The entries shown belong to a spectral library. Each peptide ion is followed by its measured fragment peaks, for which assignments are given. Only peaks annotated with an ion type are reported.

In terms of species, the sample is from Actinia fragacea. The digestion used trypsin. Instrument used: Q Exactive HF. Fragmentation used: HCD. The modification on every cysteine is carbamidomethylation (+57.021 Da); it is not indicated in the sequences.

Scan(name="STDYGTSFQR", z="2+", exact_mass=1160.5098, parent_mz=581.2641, peaks=[
    (101.072, 138, "imm Q"),
    (112.088, 102, "imm R-17"),
    (120.081, 275, "imm F"),
    (136.076, 622, "imm Y"),
    (161.092, 378, "a2"),
    (171.077, 487, "b2-18"),
    (175.119, 576, "y1"),
    (189.088, 351, "b2"),
    (228.098, 124, "GTS-18 internal"),
    (246.108, 171, "GTS internal"),
    (286.104, 483, "b3-18"),
    (304.115, 360, "b3"),
    (450.247, 103, "y3"),
    (537.277, 290, "y4"),
    (638.326, 230, "y5"),
    (677.340, 160, "y6-18"),
    (695.347, 1000, "y6"),
    (858.411, 602, "y7"),
    (973.437, 562, "y8")
])
ID confidence: high

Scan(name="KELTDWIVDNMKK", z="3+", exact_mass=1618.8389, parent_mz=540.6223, peaks=[
    (102.056, 105, "imm E"),
    (104.053, 126, "imm M"),
    (129.103, 1000, "y1-18"),
    (130.087, 241, "y1-17"),
    (147.113, 442, "y1"),
    (159.092, 756, "imm W"),
    (240.135, 120, "b2-18"),
    (258.146, 113, "b2"),
    (275.208, 264, "y2"),
    (329.146, 313, "VDN internal"),
    (371.229, 123, "b3"),
    (406.249, 101, "y3"),
    (520.292, 241, "y4"),
    (569.293, 101, "b5-18"),
    (570.276, 101, "b5-17"),
    (587.304, 433, "b5"),
    (635.319, 546, "y5"),
    (734.387, 986, "y6"),
    (745.389, 116, "a6"),
    (755.371, 132, "b6-18"),
    (773.383, 618, "b6"),
    (847.473, 176, "y7"),
    (886.469, 149, "b7")
])
ID confidence: high

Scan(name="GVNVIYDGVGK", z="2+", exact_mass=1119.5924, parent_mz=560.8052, peaks=[
    (129.103, 1000, "a2"),
    (130.087, 117, "y1-17"),
    (136.076, 244, "imm Y"),
    (147.113, 267, "y1"),
    (157.098, 430, "b2"),
    (186.124, 510, "y2-18"),
    (204.135, 297, "y2"),
    (214.119, 243, "VN internal"),
    (271.140, 623, "b3"),
    (327.203, 61, "NVI internal"),
    (336.119, 77, "YDG internal"),
    (342.214, 140, "y4-18"),
    (360.224, 298, "y4"),
    (370.208, 124, "b4"),
    (449.204, 76, "IYDG internal"),
    (475.251, 179, "y5"),
    (638.314, 520, "y6"),
    (751.398, 646, "y7"),
    (850.467, 115, "y8"),
    (964.508, 112, "y9")
])
ID confidence: high

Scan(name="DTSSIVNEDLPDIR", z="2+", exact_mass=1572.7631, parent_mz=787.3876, peaks=[
    (175.118, 207, "y1"),
    (189.086, 115, "a2"),
    (217.081, 298, "b2"),
    (270.144, 177, "SSI-18 internal"),
    (286.103, 147, "b3-18"),
    (288.153, 81, "SSI internal"),
    (288.202, 826, "y2"),
    (373.134, 529, "b4-18"),
    (391.144, 110, "b4"),
    (486.216, 287, "b5-18"),
    (500.280, 342, "y4"),
    (613.364, 418, "y5"),
    (728.386, 241, "y6"),
    (857.431, 227, "y7"),
    (971.474, 1000, "y8"),
    (1070.544, 853, "y9")
])
ID confidence: high

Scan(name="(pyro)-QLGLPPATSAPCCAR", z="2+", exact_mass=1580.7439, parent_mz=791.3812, peaks=[
    (101.072, 89, "imm Q"),
    (169.098, 28, "PA internal"),
    (175.119, 41, "y1"),
    (195.113, 24, "PP internal"),
    (266.151, 66, "PPA internal"),
    (270.145, 48, "PAT internal"),
    (367.198, 53, "PPAT internal"),
    (367.235, 59, "a4"),
    (395.230, 44, "b4"),
    (536.738, 31, "y10-18^2+"),
    (545.743, 109, "y10^2+"),
    (585.263, 52, "y11-18^2+"),
    (594.269, 1000, "y11^2+"),
    (663.271, 157, "y5"),
    (734.307, 54, "y6"),
    (821.340, 97, "y7"),
    (922.387, 119, "y8"),
    (993.426, 58, "y9"),
    (1090.478, 161, "y10"),
    (1187.530, 221, "y11")
])
ID confidence: high